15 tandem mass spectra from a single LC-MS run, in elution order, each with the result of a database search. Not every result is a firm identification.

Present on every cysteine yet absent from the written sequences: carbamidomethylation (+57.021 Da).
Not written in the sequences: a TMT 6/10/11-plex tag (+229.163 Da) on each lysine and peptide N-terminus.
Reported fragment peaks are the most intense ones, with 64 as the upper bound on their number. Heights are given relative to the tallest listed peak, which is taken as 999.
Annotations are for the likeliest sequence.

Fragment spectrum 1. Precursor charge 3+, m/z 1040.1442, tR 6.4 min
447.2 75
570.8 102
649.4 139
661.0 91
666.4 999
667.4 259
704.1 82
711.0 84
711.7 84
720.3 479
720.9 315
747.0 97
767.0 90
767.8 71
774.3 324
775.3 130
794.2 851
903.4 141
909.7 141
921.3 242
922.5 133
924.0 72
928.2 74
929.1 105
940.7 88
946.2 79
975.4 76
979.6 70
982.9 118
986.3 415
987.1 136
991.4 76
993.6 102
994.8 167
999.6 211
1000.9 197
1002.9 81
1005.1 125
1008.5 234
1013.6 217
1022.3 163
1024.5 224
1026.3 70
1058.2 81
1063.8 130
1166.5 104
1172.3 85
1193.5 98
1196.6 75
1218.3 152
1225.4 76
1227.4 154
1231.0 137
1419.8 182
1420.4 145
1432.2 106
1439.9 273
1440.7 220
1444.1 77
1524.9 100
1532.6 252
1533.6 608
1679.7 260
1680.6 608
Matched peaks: y6 (666.4) | y9 +PTE (993.6) | y10(2+) +F (570.8) | y13(2+) +PSD (720.3) | y14(2+) +F (794.2) | b10 (1419.8) | b11 +I (1532.6) | b11(2+) (767.0) | b12 +F (1679.7) | b16(2+) (1063.8) | b19(2+) +PTE (1227.4) | y6-NH3 (649.4) | b6-NH3 (986.3) | y6+i (667.4)
Peptide matches:
- TS(+79.97)FDQDSDVDIFPSDFPTEPPSLPR (tentative)
- TSFDQDS(+79.97)DVDIFPSDFPTEPPSLPR (doubtful)
Too few site-determining ions to place the modification firmly.

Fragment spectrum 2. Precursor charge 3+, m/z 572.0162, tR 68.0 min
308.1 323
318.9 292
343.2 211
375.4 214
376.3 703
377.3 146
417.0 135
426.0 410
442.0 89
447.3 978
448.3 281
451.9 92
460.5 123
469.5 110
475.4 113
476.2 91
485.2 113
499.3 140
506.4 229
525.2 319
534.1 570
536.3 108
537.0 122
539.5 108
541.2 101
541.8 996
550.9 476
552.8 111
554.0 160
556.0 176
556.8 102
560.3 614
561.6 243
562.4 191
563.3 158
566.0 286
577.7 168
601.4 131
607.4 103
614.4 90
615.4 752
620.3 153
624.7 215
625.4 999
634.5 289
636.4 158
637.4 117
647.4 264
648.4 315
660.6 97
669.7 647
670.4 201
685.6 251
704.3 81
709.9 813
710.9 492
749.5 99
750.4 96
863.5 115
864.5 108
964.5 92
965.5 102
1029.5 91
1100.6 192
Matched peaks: y1 +K (376.3) | y2 +A (447.3) | y3 +L (560.3) | y4 +S (647.4) | y6 +SE (863.5) | y7 +T (964.5) | y8(2+) +I (539.5) | b3 +GIV (499.3) | b4 +H (636.4) | b4(2+) (318.9) | b5 +I (749.5) | b5(2+) (375.4) | b6(2+) +T (426.0) | b7(2+) +S (469.5) | b8(2+) +E (534.1) | b11(2+) +SLA (669.7) | b6-H2O(2+) (417.0) | b7-H2O(2+) (460.5) | y1+i (377.3) | y2+i (448.3)
Peptide matches:
- GIVHITSESLAK via the M+1 peak (confident)

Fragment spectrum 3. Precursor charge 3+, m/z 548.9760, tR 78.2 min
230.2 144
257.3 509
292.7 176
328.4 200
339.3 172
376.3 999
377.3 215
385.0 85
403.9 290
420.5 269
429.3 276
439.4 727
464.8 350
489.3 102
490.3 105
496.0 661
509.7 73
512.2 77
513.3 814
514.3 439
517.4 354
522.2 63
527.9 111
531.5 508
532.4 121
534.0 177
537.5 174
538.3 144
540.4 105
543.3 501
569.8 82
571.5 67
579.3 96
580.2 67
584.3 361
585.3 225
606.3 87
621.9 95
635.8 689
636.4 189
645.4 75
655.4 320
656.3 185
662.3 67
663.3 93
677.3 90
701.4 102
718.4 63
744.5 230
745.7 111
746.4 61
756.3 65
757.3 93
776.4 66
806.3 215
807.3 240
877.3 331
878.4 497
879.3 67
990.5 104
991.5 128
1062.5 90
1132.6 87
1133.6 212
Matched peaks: y1 +K (376.3) | y2 +H (513.3) | y3 +A (584.3) | y3(2+) (292.7) | y4 +A (655.4) | y4(2+) (328.4) | y5(2+) +L (385.0) | y6(2+) +A (420.5) | b3 +S(+27.99)NF (606.3) | b4 +A (677.3) | b4(2+) (339.3) | b5 +E (806.3) | b5(2+) (403.9) | b6 +A (877.3) | b6(2+) (439.4) | b7 +L (990.5) | b7(2+) (496.0) | b8(2+) +A (531.5) | b9 +A (1132.6) | b10(2+) +H (635.8) | b8-H2O(2+) (522.2) | y2(2+) or y5(3+) (257.3) | precursor-H2O(3+) (543.3) | y1+i (377.3)
Peptide matches:
- S(+27.99)NFAEALAAHK (fairly confident)

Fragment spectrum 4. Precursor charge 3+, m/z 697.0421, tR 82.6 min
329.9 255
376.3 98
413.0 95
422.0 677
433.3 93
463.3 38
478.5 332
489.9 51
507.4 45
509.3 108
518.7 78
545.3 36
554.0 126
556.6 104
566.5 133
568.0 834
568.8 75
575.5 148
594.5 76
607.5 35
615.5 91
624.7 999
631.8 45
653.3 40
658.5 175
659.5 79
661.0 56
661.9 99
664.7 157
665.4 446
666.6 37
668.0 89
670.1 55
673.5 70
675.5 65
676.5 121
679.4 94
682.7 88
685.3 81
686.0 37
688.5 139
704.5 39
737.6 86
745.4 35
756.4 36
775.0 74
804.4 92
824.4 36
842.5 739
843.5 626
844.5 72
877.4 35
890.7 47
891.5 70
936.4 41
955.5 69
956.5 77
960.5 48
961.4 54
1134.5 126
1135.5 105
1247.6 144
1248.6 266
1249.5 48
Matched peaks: y1 +K (376.3) | y2 +G (433.3) | y4 +PQ (658.5) | y4(2+) (329.9) | y5 +S (745.4) | y6 +P (842.5) | y6(2+) (422.0) | y7 +L (955.5) | y7(2+) (478.5) | y9(2+) +GV (556.6) | b7 (877.4) | b8(2+) +T (489.9) | b10 +GV (1134.5) | b10(2+) (568.0) | b11 +L (1247.6) | b11(2+) (624.7) | y6-H2O (824.4) | b8-H2O (960.5) | b9-H2O(2+) (509.3) | b11-H3PO4(2+) (575.5) | b11-H2O(2+) (615.5) | precursor-H3PO4(3+) (664.7) | y4+i (659.5) | b10+i (1135.5)
Peptide matches:
- GAPSS(+79.97)PATGVLPSPQGK (leaning)
- GAPS(+79.97)SPATGVLPSPQGK (doubtful)
Too few site-determining ions to place the modification firmly.

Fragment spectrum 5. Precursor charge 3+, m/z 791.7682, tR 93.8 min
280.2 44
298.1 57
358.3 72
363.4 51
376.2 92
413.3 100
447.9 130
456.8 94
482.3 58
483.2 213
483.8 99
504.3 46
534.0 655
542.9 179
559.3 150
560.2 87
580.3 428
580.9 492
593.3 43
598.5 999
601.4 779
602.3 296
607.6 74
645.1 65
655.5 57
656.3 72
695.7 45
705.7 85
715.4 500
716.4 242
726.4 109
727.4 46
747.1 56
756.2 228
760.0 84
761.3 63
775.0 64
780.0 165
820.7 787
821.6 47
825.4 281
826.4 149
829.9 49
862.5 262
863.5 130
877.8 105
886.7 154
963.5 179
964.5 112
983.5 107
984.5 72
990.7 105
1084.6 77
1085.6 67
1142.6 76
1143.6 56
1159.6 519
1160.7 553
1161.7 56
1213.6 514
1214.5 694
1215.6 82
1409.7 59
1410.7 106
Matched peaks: y1 +K (376.2) | y2 +Q (504.3) | y3 +P (601.4) | y4 +N (715.4) | y5 +F (862.5) | y6 +T (963.5) | y6(2+) (482.3) | y8 +PV (1159.6) | y8(2+) (580.3) | y9(2+) +E (645.1) | y10(2+) +T (695.7) | b5 (726.4) | b6 +V (825.4) | b6(2+) (413.3) | b7(2+) +S (456.8) | b8 +A (983.5) | b9 +T (1084.6) | b9(2+) (542.9) | b10 +E (1213.6) | b10(2+) (607.6) | b11(2+) +P (656.3) | b12 +V (1409.7) | b12(2+) (705.7) | b13(2+) +T (756.2) | b14(2+) +F (829.9) | b15(2+) +N (886.7) | y8-NH3 (1142.6) | b9-H2O(2+) (534.0) | b10-H2O(2+) (598.5) | b13-H2O(2+) (747.1) | b14-H2O(2+) (820.7) | y3+i (602.3) | y4+i (716.4) | b5+i (727.4) | b6+i (826.4) | y5+i (863.5) | y6+i (964.5) | b8+i (984.5) | b9+i (1085.6) | y8-NH3+i (1143.6)
Peptide matches:
- QPAEAVSATEPVTFNPQK via the M+1 peak (confident)

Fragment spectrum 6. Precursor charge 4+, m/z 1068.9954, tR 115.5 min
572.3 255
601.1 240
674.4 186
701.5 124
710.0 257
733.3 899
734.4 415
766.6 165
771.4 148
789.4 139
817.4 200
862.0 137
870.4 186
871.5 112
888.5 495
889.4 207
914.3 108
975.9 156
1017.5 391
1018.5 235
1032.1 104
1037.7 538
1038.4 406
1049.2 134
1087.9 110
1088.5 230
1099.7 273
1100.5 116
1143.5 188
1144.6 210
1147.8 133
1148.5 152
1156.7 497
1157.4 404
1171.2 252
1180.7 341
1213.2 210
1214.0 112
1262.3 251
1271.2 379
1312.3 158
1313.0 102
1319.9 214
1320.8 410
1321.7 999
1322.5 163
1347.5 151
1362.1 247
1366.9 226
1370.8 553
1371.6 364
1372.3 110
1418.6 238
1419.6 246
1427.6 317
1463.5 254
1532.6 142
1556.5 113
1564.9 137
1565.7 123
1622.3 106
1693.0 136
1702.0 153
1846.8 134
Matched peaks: y6 (733.3) | y7 +H (870.4) | y9 +LC (1143.5) | y12 +CND (1532.6) | y13(2+) +T (817.4) | y18(2+) (1088.5) | y19(2+) +H (1156.7) | y20(2+) +L (1213.2) | y22(2+) +TD (1320.8) | y23(2+) +V (1370.8) | y23(3+) (914.3) | y24(2+) +L (1427.6) | b3 +QEN (601.1) | b5 +ST (789.4) | b6 +V (888.5) | b7 +E (1017.5) | b11 (1347.5) | b12 +A (1418.6) | b12(2+) (710.0) | b18(2+) (1049.2) | b19(2+) +T (1099.7) | b23(2+) (1319.9) | b27(2+) (1564.9) | b30(3+) +LCH (1180.7) | b9-NH3 (1144.6) | b5-H2O or y19(3+) (771.4) | y27(3+) or y17(2+) (1037.7) | b16 or b32(2+) (1846.8) | y6+i (734.4) | y7+i (871.5) | b6+i (889.4) | b7+i (1018.5) | b12+i (1419.6)
Peptide matches:
- QENSTVEGSGEALVTDLHTPVEDTCNDLCHPGFQER via the M+2 peak (confident)

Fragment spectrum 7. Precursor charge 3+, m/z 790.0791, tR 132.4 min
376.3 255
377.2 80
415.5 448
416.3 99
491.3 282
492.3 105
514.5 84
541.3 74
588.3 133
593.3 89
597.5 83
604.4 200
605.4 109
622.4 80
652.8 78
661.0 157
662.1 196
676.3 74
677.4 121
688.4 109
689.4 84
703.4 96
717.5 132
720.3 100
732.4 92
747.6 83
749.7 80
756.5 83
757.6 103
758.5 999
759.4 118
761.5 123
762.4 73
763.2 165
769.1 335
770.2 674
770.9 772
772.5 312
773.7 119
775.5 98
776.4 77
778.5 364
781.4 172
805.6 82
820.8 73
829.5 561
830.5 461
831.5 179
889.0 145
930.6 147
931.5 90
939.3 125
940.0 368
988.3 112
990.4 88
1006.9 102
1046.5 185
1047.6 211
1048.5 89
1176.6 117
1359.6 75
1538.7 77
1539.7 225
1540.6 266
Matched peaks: y1 +K (376.3) | y2 +D (491.3) | y3 +L (604.4) | y4 +Q (732.4) | y5 +P (829.5) | y5(2+) (415.5) | y6 +T (930.6) | b3 +TPL (541.3) | b4 +F (688.4) | b5 +S (775.5) | b8 +DGV (1046.5) | b10(2+) +EM(+15.99) (662.1) | b12 +DT (1538.7) | b12(2+) (770.2) | b15(2+) +PQL (939.3) | y1+i (377.2) | y2+i (492.3) | y6+i (931.5)
Peptide matches:
- TPLFSDGVEM(+15.99)DTPQLDK via the M+1 peak (confident)

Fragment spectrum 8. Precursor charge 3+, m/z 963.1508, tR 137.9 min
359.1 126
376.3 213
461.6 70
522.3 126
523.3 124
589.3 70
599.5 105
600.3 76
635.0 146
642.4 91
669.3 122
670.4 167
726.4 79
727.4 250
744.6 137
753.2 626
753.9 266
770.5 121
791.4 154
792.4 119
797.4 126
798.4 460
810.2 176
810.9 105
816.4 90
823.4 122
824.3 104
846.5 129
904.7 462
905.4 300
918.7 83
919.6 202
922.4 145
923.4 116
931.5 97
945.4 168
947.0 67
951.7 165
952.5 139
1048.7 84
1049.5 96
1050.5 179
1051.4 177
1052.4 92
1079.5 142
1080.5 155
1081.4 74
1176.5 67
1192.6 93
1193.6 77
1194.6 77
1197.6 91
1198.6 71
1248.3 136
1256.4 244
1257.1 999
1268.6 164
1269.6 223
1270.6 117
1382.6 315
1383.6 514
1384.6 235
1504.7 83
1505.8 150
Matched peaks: y1 +K (376.3) | y3 +NV (589.3) | y5 +SD (791.4) | y7 +QC (1079.5) | y8 +L (1192.6) | y11 +PSQ (1504.7) | y11(2+) (753.2) | y12(2+) +N (810.2) | b1 +E (359.1) | b5 (823.4) | b6 +V (922.4) | b7 +Q (1050.5) | b8 +F (1197.6) | b9 +A (1268.6) | b10 +N (1382.6) | b14(2+) (904.7) | b16(2+) +QC (1048.7) | y8+i (1193.6) | b8+i (1198.6)
Peptide matches:
- ESETFVQFANPSQLQCSDNVK via the M+1 peak (fairly confident)

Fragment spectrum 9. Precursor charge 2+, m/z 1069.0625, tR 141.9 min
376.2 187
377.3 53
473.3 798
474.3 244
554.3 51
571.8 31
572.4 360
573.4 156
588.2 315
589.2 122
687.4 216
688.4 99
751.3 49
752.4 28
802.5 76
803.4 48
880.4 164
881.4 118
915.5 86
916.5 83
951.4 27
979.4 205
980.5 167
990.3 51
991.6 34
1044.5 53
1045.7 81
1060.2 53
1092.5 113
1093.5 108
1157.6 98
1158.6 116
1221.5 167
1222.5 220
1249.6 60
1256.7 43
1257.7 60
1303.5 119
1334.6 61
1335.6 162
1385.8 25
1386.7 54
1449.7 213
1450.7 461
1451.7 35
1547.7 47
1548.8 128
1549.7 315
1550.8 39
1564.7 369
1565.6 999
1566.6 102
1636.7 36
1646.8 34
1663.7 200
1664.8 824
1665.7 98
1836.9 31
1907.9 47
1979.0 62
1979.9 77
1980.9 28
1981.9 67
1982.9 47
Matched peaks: y1 +K (376.2) | y2 +P (473.3) | y3 +V (572.4) | y4 +D (687.4) | y5 +D (802.5) | y6 +L (915.5) | y7 +E (1044.5) | y8 +L (1157.6) | y9 +V (1256.7) | y10 +E (1385.8) | y11 +Y (1548.8) | b4 (588.2) | b5 +Y (751.3) | b6 +E (880.4) | b7 +V (979.4) | b8 +L (1092.5) | b9 +E (1221.5) | b10 +L (1334.6) | b11 +D (1449.7) | b12 +D (1564.7) | b13 +V (1663.7) | y3-H2O (554.3) | b12-NH3 (1547.7) | a7 (951.4) | y1+i (377.3) | y2+i (474.3) | y3+i (573.4) | b4+i (589.2) | y4+i (688.4) | b5+i (752.4) | y5+i (803.4) | b6+i (881.4)
Peptide matches:
- AGDDYEVLELDDVPK via the M+1 peak (confident)

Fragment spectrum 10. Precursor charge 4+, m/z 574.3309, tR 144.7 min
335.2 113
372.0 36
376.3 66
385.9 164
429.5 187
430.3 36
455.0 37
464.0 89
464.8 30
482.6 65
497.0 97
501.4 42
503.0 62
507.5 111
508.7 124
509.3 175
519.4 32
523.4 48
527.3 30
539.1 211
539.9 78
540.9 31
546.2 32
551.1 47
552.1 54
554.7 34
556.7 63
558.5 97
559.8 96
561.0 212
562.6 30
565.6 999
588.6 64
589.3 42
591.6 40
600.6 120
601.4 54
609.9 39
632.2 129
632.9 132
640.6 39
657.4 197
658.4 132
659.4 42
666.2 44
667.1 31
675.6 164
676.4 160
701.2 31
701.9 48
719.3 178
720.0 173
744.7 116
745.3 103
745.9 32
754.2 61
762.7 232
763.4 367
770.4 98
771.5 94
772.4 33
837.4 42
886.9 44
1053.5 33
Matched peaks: y1 +K (376.3) | y2 +F (523.4) | y7(2+) (539.1) | y9(2+) +SV (632.2) | y10(2+) +S (675.6) | y11(2+) +S (719.3) | y12(2+) +S (762.7) | y12(3+) (508.7) | y14(3+) +GI (565.6) | b5 (657.4) | b6 +I (770.4) | b7(2+) +S (429.5) | b10(2+) +SSS (559.8) | b14(2+) (763.4) | b9-H2O(2+) (507.5) | b11-H2O(2+) or b4 (600.6)
Peptide matches:
- ILGSGISSSSVLHGM(+15.99)VFK via the M+1 peak (confident)

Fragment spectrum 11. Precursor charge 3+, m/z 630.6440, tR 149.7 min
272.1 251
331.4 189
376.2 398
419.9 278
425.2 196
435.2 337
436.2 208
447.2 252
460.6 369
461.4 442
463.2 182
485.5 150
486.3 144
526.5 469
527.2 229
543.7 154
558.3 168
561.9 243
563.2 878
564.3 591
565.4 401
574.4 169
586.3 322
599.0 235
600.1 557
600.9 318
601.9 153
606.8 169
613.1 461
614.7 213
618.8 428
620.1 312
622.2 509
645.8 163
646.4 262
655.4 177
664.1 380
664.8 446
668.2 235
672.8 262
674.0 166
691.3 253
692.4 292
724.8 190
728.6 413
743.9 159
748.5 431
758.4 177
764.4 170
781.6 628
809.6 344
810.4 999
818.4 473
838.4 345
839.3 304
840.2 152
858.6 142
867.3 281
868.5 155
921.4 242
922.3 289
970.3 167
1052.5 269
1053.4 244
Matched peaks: y2 +PR (272.1) | y3 +Y (435.2) | y5 +QQ (691.3) | y6 +F (838.4) | y6(2+) (419.9) | y7(2+) +M (485.5) | b6(2+) (460.6) | b7(2+) +M (526.5) | b8(2+) +F (600.1) | b11(2+) +QQY (809.6) | y4 or b3 (563.2) | y10(2+) or b9(2+) (664.1)
Peptide matches:
- AMMPPYMFQQYPR via the M+1 peak (tentative)

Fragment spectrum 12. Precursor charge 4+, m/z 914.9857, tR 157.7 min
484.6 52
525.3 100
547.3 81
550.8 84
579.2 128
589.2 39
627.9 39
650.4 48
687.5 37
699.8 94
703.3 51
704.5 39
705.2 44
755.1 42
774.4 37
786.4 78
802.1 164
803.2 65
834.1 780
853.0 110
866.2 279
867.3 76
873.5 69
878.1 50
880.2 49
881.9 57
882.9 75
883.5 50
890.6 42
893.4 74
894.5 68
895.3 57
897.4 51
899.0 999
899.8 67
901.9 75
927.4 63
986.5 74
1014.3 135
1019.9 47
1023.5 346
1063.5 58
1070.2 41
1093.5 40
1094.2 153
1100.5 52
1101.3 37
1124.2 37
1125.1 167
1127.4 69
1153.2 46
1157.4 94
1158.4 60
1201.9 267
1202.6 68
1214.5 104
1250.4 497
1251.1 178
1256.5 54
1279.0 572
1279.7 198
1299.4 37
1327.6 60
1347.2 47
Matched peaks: y22(2+) (1125.1) | y23(2+) +G (1153.2) | y24(2+) +P (1201.9) | y26(2+) +GP (1279.0) | y26(3+) (853.0) | y31(3+) (1023.5) | b3 +M(+15.99)PD (589.2) | b5 +GG (703.3) | b6 +Y (866.2) | b8 +PH (1100.5) | b8(2+) (550.8) | y13-H2O (1327.6) | b9(2+) or y11(2+) (579.2) | y25(3+) or b23(3+) (834.1) | y11 or b9 (1157.4) | y25(2+) or b23(2+) (1250.4) | b6+i (867.3) | b8+i (1101.3)
Peptide matches:
- M(+15.99)PDGGYPHGPPGPLGLLGVRPGMPPQPQGPAPLR via the M+1 peak (fairly confident)

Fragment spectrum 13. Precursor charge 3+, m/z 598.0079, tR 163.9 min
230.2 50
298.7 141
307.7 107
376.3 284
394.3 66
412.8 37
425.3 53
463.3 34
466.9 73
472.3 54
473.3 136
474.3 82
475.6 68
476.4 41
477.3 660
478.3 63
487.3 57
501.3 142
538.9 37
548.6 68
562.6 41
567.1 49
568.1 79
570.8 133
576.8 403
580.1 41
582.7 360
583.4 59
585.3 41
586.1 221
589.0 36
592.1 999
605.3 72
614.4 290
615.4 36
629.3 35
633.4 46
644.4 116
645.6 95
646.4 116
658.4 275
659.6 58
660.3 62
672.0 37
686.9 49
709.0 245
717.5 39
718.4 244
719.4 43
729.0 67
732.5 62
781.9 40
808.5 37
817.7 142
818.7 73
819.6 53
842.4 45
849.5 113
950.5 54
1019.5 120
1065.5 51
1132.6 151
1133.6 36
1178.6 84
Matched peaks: y1 +K (376.3) | y2 +T (477.3) | y3 +H (614.4) | y3(2+) (307.7) | y5 +S(+27.99)L (842.4) | y6(2+) +T (472.3) | y10(2+) (732.5) | b3 +VFE (605.3) | b4 +L (718.4) | b5 +M (849.5) | b5(2+) (425.3) | b6 +T (950.5) | b7 +S(+27.99) (1065.5) | b8 +L (1178.6) | b9(2+) +H (658.4) | b10(2+) +T (709.0) | precursor-H2O(3+) (592.1) | y2+i (478.3) | y3+i (615.4) | b4+i (719.4)
Peptide matches:
- VFELMTS(+27.99)LHTK (fairly confident)

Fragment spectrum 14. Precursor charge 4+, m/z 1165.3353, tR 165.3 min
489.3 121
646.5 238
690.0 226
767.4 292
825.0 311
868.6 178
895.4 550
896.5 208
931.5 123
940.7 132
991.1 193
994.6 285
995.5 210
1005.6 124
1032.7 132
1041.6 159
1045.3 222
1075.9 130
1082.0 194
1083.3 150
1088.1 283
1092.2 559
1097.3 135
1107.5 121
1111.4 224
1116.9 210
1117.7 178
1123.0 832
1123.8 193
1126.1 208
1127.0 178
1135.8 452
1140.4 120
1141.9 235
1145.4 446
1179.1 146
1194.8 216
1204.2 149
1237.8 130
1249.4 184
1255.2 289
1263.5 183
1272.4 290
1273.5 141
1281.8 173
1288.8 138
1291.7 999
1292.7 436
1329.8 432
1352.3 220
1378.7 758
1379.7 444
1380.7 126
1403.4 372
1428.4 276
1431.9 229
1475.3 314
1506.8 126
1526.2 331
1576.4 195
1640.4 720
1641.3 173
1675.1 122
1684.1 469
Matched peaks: y2 +LK (489.3) | y4 +YD (767.4) | y5 +Q (895.4) | y6 +V (994.6) | y9 +PSL (1291.7) | y9(2+) (646.5) | y10 +S (1378.7) | y10(2+) (690.0) | y11 +Q (1506.8) | y21(2+) (1288.8) | b14(2+) (825.0) | b15(2+) +S (868.6) | b17(2+) +GS (940.7) | b18(2+) +T (991.1) | b19(2+) +T (1041.6) | b20(2+) +T (1092.2) | b21(2+) +S (1135.8) | b22(2+) +S (1179.1) | b23(2+) +W (1272.4) | b24(2+) +D (1329.8) | b25(2+) +M(+15.99) (1403.4) | b26(2+) +G (1431.9) | b27(2+) +S (1475.3) | b28(2+) +T (1526.2) | b29(2+) +T (1576.4) | b30(2+) +Q (1640.4) | b31(2+) +S (1684.1) | b20-H2O(2+) (1083.3) | y19(2+) or y8 (1194.8) | y5+i (896.5) | y6+i (995.5) | y9+i (1292.7) | y10+i (1379.7)
Peptide matches:
- TAQALAQLAAQHSQSGSTTTSSWDM(+15.99)GSTTQSPSLVQYDLK via the M+1 peak (confident)

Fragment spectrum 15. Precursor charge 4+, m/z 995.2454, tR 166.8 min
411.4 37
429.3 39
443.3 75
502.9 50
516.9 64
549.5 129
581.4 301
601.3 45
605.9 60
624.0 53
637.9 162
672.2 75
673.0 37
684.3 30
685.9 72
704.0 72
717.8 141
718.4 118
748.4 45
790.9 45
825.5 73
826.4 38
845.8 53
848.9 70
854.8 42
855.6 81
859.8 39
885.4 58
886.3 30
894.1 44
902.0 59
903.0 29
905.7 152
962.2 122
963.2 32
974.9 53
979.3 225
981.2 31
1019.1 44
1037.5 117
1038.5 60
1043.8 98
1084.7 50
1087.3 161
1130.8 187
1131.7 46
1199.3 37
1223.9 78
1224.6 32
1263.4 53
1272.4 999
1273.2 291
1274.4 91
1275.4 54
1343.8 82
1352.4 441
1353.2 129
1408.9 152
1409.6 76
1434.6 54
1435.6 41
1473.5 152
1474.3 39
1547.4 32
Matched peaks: y7 (825.5) | y9 +PD (1037.5) | y14(2+) (905.7) | y15(2+) +L (962.2) | y16(2+) +Y (1043.8) | y17(2+) +S (1087.3) | y18(2+) +S (1130.8) | y19(2+) +W (1223.9) | y20(2+) +P (1272.4) | y21(2+) +C (1352.4) | y22(2+) +I (1408.9) | y23(2+) +E (1473.5) | b3 +QEN (601.3) | b4 +M(+15.99) (748.4) | b5 +H (885.4) | b5(2+) (443.3) | b6(2+) +F (516.9) | b7(2+) +E (581.4) | b8(2+) +I (637.9) | b9 +C (1434.6) | b9(2+) (717.8) | b15(2+) (1084.7) | b18(2+) +TGA (1199.3) | y7+i (826.4) | b5+i (886.3) | y9+i (1038.5) | b9+i (1435.6)
Peptide matches:
- QENM(+15.99)HFEICPWSSYLTGAWKPDTEHAVIR via the M+1 peak (confident)

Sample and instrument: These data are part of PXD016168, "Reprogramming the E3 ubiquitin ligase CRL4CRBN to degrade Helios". Sampled organism(s): Homo sapiens. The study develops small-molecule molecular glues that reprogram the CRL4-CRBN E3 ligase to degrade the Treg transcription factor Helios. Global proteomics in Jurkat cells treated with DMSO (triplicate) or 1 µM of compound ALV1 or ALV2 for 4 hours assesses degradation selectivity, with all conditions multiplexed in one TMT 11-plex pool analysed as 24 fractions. Conditions of this sample: run type: fraction series; strain: Jurkat; material: cells; health: T-cell acute lymphoblastic leukemia cell line; time: 4 hours; tmt channels: vehicle (DMSO) x3, ALV1 1 µM, ALV2 1 µM; fraction: 4. The protease used was trypsin. The fragmentation method was CID, and the measurements were made on Orbitrap Fusion Lumos. The fragment scans are low resolution (about ±0.5 m/z).